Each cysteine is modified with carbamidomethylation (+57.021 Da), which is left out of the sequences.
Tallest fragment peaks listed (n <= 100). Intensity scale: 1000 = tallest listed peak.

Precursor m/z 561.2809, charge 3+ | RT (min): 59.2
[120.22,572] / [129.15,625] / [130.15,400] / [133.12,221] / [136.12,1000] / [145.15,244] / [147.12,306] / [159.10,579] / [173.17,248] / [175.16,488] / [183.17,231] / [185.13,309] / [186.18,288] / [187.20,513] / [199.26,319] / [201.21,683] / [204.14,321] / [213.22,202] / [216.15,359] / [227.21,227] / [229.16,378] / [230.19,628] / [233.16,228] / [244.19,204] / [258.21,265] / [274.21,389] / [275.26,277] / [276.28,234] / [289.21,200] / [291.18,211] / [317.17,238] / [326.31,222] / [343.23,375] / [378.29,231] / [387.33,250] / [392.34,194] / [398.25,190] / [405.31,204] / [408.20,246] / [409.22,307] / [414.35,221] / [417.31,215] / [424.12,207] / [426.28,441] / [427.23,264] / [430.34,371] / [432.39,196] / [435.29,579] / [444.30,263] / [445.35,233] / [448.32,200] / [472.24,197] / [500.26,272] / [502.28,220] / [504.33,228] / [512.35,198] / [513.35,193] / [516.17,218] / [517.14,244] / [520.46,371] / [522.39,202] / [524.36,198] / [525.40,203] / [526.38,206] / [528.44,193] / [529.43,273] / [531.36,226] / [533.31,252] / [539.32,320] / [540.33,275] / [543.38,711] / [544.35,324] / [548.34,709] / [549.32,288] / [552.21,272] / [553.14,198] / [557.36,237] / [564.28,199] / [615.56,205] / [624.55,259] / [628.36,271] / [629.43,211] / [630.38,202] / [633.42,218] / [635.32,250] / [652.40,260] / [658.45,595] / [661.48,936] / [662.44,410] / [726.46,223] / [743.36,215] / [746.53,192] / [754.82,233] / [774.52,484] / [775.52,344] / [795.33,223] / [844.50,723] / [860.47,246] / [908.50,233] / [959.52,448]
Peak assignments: y1-H2O at 129.15, imm Y at 136.12, y1 at 147.12, a2 at 201.21, b2 at 229.16, y2-NH3 at 258.21, y2 at 275.26, b3 at 392.34, b6++ at 398.25, y3-H2O at 417.31, y3 at 435.29, y7++ at 444.30, b4-H2O or b8-H2O++ at 502.28, y8++ at 524.36, y4-NH3 at 531.36, y4 at 548.34, y4 isotope at 549.32, b10++ at 624.55, b5 at 635.32, y5 at 661.48, y5 isotope at 662.44, y6 at 774.52, b6 at 795.33, b7 at 908.50
ID: VEYQDCLLLLCQK (99%)
Modifications: only the fixed ones | Theoretical neutral mass: 1680.8215 Da | Share of listed intensity explained: 30% | Bonds covered: 10 of 12 | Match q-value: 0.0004 | Protein match: Heat shock protein 60 (A0A913XXE1) | Location: 247-259

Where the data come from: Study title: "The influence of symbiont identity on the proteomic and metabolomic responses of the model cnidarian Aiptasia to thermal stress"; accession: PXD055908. Organism: Exaiptasia diaphana. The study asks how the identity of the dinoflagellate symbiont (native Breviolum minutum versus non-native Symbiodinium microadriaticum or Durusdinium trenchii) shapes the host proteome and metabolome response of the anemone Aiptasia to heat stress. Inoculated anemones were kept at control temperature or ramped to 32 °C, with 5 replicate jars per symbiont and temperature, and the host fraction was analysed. Proteins were digested with trypsin. For these measurements the instrument was Orbitrap Fusion Lumos and fragmentation was done by HCD. Fragment tolerance: 0.5 m/z.